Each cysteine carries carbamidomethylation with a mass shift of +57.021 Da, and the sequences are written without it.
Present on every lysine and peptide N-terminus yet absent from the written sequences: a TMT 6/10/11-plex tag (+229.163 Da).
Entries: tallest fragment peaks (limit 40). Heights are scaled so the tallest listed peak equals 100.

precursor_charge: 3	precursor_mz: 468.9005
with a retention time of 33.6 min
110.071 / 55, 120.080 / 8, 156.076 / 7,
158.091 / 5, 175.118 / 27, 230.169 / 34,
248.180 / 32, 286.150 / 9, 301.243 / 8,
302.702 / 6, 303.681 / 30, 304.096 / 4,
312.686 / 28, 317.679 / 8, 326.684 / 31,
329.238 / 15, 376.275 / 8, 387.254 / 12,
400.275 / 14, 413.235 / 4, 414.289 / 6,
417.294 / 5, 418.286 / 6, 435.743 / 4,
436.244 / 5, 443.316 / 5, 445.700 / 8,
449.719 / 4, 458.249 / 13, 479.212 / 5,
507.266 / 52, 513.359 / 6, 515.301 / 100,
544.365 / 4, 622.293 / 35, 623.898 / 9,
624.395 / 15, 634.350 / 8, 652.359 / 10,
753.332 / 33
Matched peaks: 110.071 = Imm-H | 120.080 = Imm-F | 158.091 = y1-NH3 | 175.118 = y1 | 230.169 = cleaved tag | 286.150 = y2-NH3 | 301.243 = a1 | 304.096 = internal-MDG | 317.679 = b4-H2O++ | 326.684 = b4++ | 329.238 = b1 | 400.275 = b2 | 445.700 = y7++ | 449.719 = b6++ | 507.266 = y4 | 515.301 = b3 | 622.293 = y5 | 634.350 = b4-H2O | 652.359 = b4 | 753.332 = y6
Likeliest peptide: VAN[+0.9840]HMDGFQR
Match probability: 0.99
Modified residues: deamidation on N3 | Chemical formula: C57[13C]4H94N17[15N]O18S | Calculated monoisotopic mass: 1403.6819 Da | Share of listed intensity explained: 69% | Order taken from the database: G7-Q9

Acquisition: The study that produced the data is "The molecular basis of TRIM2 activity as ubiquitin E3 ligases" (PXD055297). The study covers Homo sapiens and Mus musculus. Lysis, reduction/alkylation, SP3 trypsin digestion, TMT isobaric labelling, pooling, offline high pH reversed-phase fractionation; nanoLC C18 with DDA on Orbitrap Fusion Lumos, positive mode. The sample: method: TMT isobaric labelling, high pH reversed-phase fractionation, nanoLC-MS/MS DDA; fraction: fraction 7. Proteins were subjected to digestion with trypsin. Tandem mass spectra were obtained by HCD.